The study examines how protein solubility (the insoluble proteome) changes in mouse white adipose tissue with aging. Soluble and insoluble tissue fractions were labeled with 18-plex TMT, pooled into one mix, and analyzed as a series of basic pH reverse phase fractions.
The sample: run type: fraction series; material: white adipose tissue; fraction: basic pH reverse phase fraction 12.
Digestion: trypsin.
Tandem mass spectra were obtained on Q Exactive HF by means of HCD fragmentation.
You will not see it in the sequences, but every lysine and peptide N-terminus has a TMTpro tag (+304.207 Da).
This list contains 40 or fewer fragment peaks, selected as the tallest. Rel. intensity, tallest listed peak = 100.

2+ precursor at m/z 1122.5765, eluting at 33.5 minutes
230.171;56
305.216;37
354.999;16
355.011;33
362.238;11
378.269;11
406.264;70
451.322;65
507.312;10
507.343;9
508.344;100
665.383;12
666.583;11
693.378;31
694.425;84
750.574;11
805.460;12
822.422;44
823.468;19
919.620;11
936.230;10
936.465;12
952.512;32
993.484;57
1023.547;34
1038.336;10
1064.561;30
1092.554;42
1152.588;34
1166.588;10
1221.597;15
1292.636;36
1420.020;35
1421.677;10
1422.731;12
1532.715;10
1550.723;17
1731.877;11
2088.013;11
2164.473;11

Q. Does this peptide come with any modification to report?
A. No, nothing to report.

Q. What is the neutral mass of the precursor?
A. 2243.138 Da [(m/z − 1.00728) × 2].

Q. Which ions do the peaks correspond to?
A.
451.322  y1 +K
508.344  y2 +G
694.425  y3 +W
823.468  y4 +E
952.512  y5 +E
1023.547  y6 +A
1152.588  y7 +E
1422.731  y10 +NGV
406.264  b1 +T
507.312  b2 +T
693.378  b4 +GE
822.422  b5 +E
936.465  b6 +N
993.484  b7 +G
1092.554  b8 +V
1221.597  b9 +E
1292.636  b10 +A
1421.677  b11 +E
1550.723  b12 +E
805.460  y4-H2O
1532.715  b12-H2O
378.269  a1
665.383  a4
1064.561  a8
305.216  tag ion

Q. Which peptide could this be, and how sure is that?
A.
1. TTGEENGVEAEEWGK - 0.99

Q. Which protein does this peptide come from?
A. Dynamin-1-like protein (Dnm1l, Q8K1M6), residues 78 to 92.